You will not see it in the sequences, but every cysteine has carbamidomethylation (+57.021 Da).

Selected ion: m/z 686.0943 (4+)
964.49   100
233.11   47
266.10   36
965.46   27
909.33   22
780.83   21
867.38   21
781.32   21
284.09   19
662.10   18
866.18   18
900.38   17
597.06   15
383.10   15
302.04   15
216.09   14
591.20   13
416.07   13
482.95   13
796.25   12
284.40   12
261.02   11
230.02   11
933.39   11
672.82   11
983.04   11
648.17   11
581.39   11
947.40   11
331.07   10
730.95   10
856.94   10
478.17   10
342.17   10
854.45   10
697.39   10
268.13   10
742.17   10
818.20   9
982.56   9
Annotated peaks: y2 +HK = 284.09, y3 +V = 383.10, y6 +SQV = 697.39, y7 +V = 796.25, y8 +A = 867.38, y9 +P = 964.49, y12++ +DHK = 672.82, y14++ +TN(+0.98) = 780.83, y17++ +SGI = 909.33, y18++ +F = 983.04, b2 +IF = 261.02, b5 +TND = 591.20, b6 +A = 662.10, y2-H2O = 266.10, y9-NH3 = 947.40, y17-H2O++ = 900.38, a2 = 233.11, y9 iso1 = 965.46
Hits:
#1 IFTNDADFSGITN(+0.98)DHKPAVSQVVHK (probable, 95%)
PTMs: deamidation on N13
Formula: C121H185N33O40
Calculated mass: 2740.3457 Da
Error: +0.9 ppm
Explained intensity: 62%
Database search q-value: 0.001
Observed mass: 2740.348 Da
Residues whose order the peaks leave open: I1-F2, T3-D5, S9-I11, T12-N13, D14-K16, S20-V22, H24-K25

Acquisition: The digest was prepared with trypsin. How were the ions fragmented? By HCD. Fragments were measured at unit resolution, so match them within 0.5 m/z.